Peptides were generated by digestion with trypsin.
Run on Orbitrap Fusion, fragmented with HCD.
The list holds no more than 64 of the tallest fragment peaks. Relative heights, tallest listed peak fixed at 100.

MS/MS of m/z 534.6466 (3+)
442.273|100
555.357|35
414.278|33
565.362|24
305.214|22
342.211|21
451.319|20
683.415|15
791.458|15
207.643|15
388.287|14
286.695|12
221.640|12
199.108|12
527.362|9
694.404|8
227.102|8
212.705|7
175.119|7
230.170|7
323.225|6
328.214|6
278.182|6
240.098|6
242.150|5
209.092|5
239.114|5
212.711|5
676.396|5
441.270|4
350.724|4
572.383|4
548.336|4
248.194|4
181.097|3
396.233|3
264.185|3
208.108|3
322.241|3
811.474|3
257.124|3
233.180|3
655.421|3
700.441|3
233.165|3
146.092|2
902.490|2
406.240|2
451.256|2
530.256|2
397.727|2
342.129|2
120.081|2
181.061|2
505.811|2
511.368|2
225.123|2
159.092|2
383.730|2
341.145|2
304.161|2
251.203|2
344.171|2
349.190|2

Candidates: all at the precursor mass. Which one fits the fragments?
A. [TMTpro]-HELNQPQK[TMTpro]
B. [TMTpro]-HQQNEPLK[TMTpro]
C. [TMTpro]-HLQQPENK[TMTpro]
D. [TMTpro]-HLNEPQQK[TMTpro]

Pick C, [TMTpro]-HLQQPENK[TMTpro].

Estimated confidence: 99%
Explained peaks:
| m/z | ion |
|---|---|
| 442.273 | b1 |
| 555.357 | b2 |
| 414.278 | a1 |
| 565.362 | y2 |
| 305.214 | cleaved tag |
| 342.211 | b3^2 |
| 451.319 | y1 |
| 683.415 | b3 |
| 791.458 | y4 |
| 221.640 | b1^2 |
| 199.108 | internal PE-CO |
| 527.362 | a2 |
| 694.404 | y3 |
| 227.102 | internal PE |
| 278.182 | b2^2 |
| 242.150 | internal LQ |
| 209.092 | internal PE-H2O |
| 676.396 | y3-H2O |
| 548.336 | y2-NH3 |
| 396.233 | y4^2 |
| 811.474 | b4 |
| 257.124 | internal QQ |
| 655.421 | a3 |
| 902.490 | y5-NH3 |
| 406.240 | b4^2 |
| 451.256 | y5-H2O^2 |
| 397.727 | b4-NH3^2 |
| 341.145 | internal PEN |